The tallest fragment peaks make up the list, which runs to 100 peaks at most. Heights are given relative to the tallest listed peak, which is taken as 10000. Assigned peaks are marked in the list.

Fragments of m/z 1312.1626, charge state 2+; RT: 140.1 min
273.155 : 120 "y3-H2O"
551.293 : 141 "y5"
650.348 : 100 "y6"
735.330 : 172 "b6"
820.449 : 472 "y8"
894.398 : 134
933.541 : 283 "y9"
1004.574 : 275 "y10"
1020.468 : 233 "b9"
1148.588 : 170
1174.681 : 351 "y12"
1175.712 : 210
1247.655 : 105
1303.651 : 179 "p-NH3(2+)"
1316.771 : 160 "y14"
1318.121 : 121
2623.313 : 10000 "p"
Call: TNLYQDDAVTGEAAGLALGLVM(ox)LGSK
Assignment confidence: fairly confident, 90%
Mods: oxidation on M22; Molecular formula: C113H187N29O40S; Precursor error: -4.0 ppm; Share of listed intensity explained: 94%; Backbone bonds with an ion: 9 of 25; From protein: 26S proteasome non-ATPase regulatory subunit 1 (PSMD1, Q99460); Protein positions: 499-524; Observed mass: 2622.311 Da; Order taken from the database: T1-D6, D7-V9, T10-E12, G15-L16, G19-L20, M22-K26

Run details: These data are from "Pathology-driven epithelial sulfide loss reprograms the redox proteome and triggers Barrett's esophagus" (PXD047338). Species: Homo sapiens. Sample conditions: material: esophageal biopsy. Proteins were digested with trypsin. Spectra from timsTOF Pro 2.